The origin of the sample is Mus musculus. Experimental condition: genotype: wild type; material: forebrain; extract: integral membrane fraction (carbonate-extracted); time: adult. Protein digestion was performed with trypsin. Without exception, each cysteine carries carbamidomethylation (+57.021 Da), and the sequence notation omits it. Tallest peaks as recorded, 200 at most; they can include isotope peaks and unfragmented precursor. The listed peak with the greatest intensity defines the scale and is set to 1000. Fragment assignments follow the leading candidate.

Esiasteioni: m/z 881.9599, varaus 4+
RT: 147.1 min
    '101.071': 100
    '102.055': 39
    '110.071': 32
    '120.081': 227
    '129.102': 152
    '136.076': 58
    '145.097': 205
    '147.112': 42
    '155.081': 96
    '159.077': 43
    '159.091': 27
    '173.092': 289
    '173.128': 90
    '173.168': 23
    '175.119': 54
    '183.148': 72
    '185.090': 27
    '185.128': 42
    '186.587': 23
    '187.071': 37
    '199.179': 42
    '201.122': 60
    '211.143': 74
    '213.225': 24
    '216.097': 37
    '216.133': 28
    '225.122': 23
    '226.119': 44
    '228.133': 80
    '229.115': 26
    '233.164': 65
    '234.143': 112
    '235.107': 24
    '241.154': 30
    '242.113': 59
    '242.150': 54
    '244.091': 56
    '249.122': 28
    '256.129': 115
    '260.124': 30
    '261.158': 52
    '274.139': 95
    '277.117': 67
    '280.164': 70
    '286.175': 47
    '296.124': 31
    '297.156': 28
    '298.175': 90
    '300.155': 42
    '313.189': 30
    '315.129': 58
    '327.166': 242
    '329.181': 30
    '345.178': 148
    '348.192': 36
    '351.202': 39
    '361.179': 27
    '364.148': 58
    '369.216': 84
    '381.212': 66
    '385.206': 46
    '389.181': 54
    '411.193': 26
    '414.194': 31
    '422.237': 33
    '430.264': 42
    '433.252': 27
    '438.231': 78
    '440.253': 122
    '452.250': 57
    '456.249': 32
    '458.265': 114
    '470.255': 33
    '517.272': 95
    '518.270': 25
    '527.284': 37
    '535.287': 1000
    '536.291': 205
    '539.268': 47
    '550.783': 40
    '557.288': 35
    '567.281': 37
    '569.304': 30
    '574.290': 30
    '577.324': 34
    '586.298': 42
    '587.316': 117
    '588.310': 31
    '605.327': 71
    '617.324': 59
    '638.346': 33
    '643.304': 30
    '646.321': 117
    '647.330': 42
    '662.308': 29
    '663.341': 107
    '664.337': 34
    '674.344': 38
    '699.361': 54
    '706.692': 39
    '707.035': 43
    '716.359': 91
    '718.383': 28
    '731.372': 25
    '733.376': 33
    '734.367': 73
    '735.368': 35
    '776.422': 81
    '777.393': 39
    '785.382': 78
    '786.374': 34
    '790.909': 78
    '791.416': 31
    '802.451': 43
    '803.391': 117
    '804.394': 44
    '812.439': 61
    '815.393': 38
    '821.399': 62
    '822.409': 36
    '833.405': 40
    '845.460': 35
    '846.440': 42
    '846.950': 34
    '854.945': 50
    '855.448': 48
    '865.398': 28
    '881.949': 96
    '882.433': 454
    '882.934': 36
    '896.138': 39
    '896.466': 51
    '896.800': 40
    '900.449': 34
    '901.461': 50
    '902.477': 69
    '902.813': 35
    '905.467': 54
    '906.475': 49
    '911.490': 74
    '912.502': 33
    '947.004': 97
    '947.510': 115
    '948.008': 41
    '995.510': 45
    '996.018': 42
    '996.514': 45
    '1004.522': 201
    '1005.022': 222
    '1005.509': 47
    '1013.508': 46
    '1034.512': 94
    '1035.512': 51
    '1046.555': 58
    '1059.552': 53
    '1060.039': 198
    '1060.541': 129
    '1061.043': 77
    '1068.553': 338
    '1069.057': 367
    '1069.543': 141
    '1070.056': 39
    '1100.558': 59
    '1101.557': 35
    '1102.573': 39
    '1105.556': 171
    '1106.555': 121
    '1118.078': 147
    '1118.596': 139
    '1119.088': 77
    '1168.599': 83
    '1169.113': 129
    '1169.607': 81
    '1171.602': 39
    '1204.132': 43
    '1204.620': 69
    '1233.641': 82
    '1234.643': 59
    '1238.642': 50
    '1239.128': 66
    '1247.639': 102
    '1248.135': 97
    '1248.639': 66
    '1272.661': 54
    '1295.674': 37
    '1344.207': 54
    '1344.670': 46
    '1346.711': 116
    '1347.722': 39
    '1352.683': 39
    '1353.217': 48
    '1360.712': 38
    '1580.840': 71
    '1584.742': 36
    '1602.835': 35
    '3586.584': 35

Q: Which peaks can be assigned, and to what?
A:
y5: 535.287
y19^2 isotope: 1069.057
y19^2: 1068.553
b2: 173.092
b4-18: 327.166
immonium F: 120.081
y18^2 isotope: 1005.022
y5 isotope: 536.291
a2: 145.097
y18^2: 1004.522
y19-17^2: 1060.039
y10: 1105.556
y1-18: 129.102
b4: 345.178
y20^2: 1118.078
y19-17^2 isotope: 1060.541
b5-18: 440.253
y10 isotope: 1106.555
y6-17: 646.321
b8-18: 803.391
b6-18: 587.316
y12: 1346.711
y17^2 isotope: 947.510
b3-18: 256.129
b5: 458.265
y2: 234.143
y6: 663.341
y23^2: 1247.639
immonium Q: 101.071
y17^2: 947.004
y23^2 isotope: 1248.135
b2-18: 155.081
precursor^4: 881.949
b3: 274.139
y5-18: 517.272
y9: 1034.512
b7-18: 716.359
int. LS-28: 173.128
int. SPL: 298.175
y21^2: 1168.599
y11: 1233.641
y7: 776.422
int. VQ: 228.133
y4: 438.231
y14^2: 790.909
y19-17^2 2nd isotope: 1061.043
int. PL: 211.143
y16^2: 911.490
b7: 734.367
int. PL-28: 183.148
b6: 605.327
y14: 1580.840
int. SPL-18: 280.164
y16-18^2: 902.477
int. FE: 277.117
y23-17^2: 1239.128
y3: 381.212
y23^2 2nd isotope: 1248.639
int. LF-28: 233.164
b8: 821.399
int. LS: 201.122
y11 isotope: 1234.643
int. SAT-18: 242.113
y11^2: 617.324
b11-18: 1100.558
int. QDA: 315.129
int. FES: 364.148
int. QD: 244.091
int. PGFS: 389.181
int. LQ: 242.150
b13-18: 1272.661
y25-17^2: 1344.207
y8: 905.467
y19-18^2: 1059.552
int. LF: 261.158
y9 isotope: 1035.512
y15^2: 854.945
y23-18^2: 1238.642
y8 isotope: 906.475
y15^2 isotope: 855.448
int. TAL: 286.175
b10-18: 1013.508
int. SPLS: 385.206
y18-18^2: 995.510
y18-18^2 2nd isotope: 996.514
int. QP: 226.119
b8-18 isotope: 804.394
y22^2: 1204.132
int. SA: 159.077
int. AL: 185.128
int. DAL: 300.155
y15-17^2: 846.440
y18-18^2 isotope: 996.018
y1: 147.112
a5: 430.264
y6-17 isotope: 647.330
y17^2 2nd isotope: 948.008
immonium E: 102.055
y12 isotope: 1347.722
b12-18: 1171.602
y25^2: 1352.683
y24-17^2: 1295.674
int. QS: 216.097
int. DA: 187.071
int. SFL: 348.192
b8 isotope: 822.409
b11-18 isotope: 1101.557
b7 isotope: 735.368
b9-18: 900.449
int. PLSAT: 470.255
y14^2 isotope: 791.416
int. VQDA: 414.194
int. SAT: 260.124
int. TVQ: 329.181
int. FE-28: 249.122
y2-18: 216.133
int. SP: 185.090
int. SF: 235.107

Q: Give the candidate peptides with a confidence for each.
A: TATALFESPLSATVQDALQSFLKAEELQPGFSK
Conf.: near certain, 99%

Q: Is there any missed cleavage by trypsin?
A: Uncut after K23; total 1.

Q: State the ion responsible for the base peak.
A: m/z 535.287 is assigned as y5, that is, the last 5 residues (PGFSK), charge 1+.

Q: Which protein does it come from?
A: Regulator of microtubule dynamics protein 3 (Rmdn3, Q3UJU9), residues 387 to 419.

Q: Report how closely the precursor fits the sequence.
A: By calculation the m/z is 881.9594, which means an error of +0.5 ppm.